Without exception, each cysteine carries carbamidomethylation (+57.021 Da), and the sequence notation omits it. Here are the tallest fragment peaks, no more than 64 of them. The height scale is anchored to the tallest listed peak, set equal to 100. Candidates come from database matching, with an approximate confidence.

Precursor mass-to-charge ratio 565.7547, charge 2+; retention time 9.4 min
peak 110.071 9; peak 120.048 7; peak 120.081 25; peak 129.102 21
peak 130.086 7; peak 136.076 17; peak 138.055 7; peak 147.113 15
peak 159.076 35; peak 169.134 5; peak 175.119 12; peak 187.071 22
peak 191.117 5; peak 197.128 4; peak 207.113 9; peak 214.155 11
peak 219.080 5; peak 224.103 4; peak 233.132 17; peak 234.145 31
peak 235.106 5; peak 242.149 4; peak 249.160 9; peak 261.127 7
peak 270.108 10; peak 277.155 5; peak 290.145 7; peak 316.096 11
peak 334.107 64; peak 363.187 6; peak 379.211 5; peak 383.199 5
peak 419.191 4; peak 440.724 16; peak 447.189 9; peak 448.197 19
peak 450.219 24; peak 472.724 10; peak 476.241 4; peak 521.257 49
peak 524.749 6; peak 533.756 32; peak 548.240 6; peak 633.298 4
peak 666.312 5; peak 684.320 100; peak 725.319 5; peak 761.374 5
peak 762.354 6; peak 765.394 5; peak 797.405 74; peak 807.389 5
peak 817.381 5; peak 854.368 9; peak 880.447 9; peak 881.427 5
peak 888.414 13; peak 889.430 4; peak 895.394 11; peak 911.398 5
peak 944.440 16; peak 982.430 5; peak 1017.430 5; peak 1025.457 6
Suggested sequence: DAM(+15.99)LYASESK
Certainty: almost certain, 99%
Mods: oxidation on M3; Elemental formula: C47H75N11O19S; Measured neutral mass: 1129.495 Da
Peak annotations: [(147.113, "y1"), (234.145, "y2"), (363.187, "y3"), (450.219, "y4"), (521.257, "y5"), (684.320, "y6"), (797.405, "y7"), (944.440, "y8"), (472.724, "y8²⁺"), (187.071, "b2"), (334.107, "b3"), (447.189, "b4"), (129.102, "y1-H2O"), (130.086, "y1-NH3"), (666.312, "y6-H2O"), (880.447, "y8-CH4SO"), (440.724, "y8-CH4SO²⁺"), (270.108, "b3-CH4SO"), (316.096, "b3-H2O"), (159.076, "a2"), (533.756, "precursor-CH4SO²⁺"), (207.113, "int YA-CO"), (219.080, "int AM(+15.99)"), (233.132, "int M(+15.99)L-CO"), (235.106, "int YA"), (249.160, "int LY-CO"), (261.127, "int M(+15.99)L"), (277.155, "int LY"), (136.076, "Y immonium")]

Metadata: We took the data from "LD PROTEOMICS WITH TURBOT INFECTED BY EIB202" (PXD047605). Source organism: Scophthalmus maximus. Sample details: material: liver lipid droplets; time: 48 hours post-injection; treatment: PBS injection (control). Digestion protease: trypsin. Fragment spectra were generated by HCD and measured on Q Exactive HF.